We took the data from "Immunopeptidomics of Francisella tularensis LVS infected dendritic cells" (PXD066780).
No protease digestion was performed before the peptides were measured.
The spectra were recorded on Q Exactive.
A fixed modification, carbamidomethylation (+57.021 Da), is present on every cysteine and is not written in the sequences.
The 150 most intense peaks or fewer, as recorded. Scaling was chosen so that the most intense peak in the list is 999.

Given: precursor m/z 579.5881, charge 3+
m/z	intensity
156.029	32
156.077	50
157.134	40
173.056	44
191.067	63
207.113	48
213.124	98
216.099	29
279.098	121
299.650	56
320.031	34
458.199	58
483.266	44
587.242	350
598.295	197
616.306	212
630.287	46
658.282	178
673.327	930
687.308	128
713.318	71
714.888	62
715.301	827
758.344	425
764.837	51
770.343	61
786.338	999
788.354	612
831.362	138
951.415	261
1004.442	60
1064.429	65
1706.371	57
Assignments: [(191.067, "y2 +DG"), (616.306, "y6"), (673.327, "y7 +G"), (788.354, "y8 +D"), (951.415, "y9 +Y"), (458.199, "b4"), (587.242, "b5 +E"), (658.282, "b6 +A"), (715.301, "b7 +G"), (786.338, "b8 +A"), (1064.429, "b10 +YD"), (831.362, "b16^2"), (173.056, "y2-H2O"), (598.295, "y6-H2O"), (299.650, "y6-H2O^2"), (770.343, "y8-H2O"), (1004.442, "y10-H2O"), (156.077, "b3-H2O^2"), (764.837, "b15-H2O^2"), (630.287, "a6"), (687.308, "a7"), (758.344, "a8"), (279.098, "int. YD")]
Top candidate: RDGEEAGAYDGPRTADG, 99%
PTMs: none
Calculated monoisotopic mass: 1735.7398 Da
Precursor error: +1.6 ppm
Matched intensity: 92%
Cleavages seen: 10 of 16
Protein match: Protein disulfide-isomerase A3 (Pdia3, P27773)
Protein's organism: Mus musculus